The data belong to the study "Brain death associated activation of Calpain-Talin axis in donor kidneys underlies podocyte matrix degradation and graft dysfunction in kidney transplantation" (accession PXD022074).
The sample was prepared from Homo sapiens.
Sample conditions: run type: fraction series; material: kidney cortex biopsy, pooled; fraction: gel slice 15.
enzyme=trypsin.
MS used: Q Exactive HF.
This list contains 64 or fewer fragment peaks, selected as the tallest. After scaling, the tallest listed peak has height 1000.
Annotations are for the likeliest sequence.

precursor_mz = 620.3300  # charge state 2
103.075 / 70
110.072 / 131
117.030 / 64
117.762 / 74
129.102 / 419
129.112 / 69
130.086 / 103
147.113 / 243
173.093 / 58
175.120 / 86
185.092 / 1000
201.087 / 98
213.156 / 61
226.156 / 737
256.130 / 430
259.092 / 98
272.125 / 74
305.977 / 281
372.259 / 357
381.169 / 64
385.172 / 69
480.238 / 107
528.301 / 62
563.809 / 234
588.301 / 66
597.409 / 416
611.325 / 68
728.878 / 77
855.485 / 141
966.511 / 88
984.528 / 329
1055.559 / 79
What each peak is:
y1	147.113
y3	372.259
y5	597.409
y7	855.485
y8	984.528
y9	1055.559
y10(2+)	563.809
b2	185.092
b3	256.130
b4	385.172
y1-H2O	129.102
y1-NH3	130.086
y8-H2O	966.511
precursor-H2O(2+)	611.325
internal AE-CO	173.093
internal AE	201.087
internal PK	226.156
internal EE	259.092
internal AAE	272.125
Peptide: [Acetyl]-AAAEEEPKPKK
Match probability: 99%
Molecular formula: C54H90N14O19; Calculated monoisotopic mass: 1238.6507 Da; Precursor mass error: -4.2 ppm; Protein: Adenosine kinase (ADK, P55263); Protein positions: 2-12; Protein's organism: Homo sapiens; Observed mass: 1238.645 Da; Residues whose order the peaks leave open: P7-K8, P9-K10